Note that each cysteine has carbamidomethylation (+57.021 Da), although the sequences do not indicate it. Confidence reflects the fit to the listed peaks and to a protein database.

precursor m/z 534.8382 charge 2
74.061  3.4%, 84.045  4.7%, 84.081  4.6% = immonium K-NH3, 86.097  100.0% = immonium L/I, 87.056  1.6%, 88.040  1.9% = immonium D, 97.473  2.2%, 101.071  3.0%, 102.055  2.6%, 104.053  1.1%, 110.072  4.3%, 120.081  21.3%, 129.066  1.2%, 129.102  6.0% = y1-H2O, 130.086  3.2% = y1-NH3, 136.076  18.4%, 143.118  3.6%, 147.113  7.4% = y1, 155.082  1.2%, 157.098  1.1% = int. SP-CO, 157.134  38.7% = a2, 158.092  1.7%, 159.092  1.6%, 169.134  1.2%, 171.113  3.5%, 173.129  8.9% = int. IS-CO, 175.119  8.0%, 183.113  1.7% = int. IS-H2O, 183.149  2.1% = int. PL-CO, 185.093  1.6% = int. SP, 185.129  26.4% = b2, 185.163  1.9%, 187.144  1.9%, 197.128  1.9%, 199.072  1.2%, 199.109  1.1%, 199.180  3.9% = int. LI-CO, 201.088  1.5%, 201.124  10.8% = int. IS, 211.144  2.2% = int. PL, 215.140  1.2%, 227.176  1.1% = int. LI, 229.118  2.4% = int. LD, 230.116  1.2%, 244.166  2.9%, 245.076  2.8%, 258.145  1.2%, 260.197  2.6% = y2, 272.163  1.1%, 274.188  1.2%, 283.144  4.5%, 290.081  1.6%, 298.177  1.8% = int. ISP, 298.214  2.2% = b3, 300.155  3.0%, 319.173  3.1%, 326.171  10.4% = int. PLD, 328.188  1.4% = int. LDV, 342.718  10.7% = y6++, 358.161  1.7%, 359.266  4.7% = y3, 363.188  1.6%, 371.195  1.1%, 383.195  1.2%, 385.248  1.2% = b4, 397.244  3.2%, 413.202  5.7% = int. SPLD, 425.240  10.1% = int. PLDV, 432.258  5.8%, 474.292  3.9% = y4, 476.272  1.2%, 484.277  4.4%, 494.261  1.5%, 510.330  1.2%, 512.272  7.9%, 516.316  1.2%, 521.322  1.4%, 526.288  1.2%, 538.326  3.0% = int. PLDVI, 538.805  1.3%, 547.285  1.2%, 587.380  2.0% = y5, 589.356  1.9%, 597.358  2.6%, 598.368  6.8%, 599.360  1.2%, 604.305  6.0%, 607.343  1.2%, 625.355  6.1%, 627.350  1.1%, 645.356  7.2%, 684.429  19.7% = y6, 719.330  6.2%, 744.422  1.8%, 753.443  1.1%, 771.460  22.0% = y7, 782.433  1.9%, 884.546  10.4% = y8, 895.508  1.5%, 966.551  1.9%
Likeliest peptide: ALISPLDVIK
Probability correct: 99%
PTMs: none
Molecular formula: C50H89N11O14
Theoretical neutral mass: 1067.6590 Da
Error: +2.6 ppm
Matched intensity: 62%
Cleavages seen: 8 of 9
From protein: Mitochondrial thiamine pyrophosphate carrier (Slc25a19, Q9DAM5)
Protein positions: 31-40
Order not shown by the fragments: A1-L2

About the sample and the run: Organism of origin: Mus musculus. Experimental condition: genotype: wild type. The digestion used trypsin. Setup: Q Exactive Plus, HCD.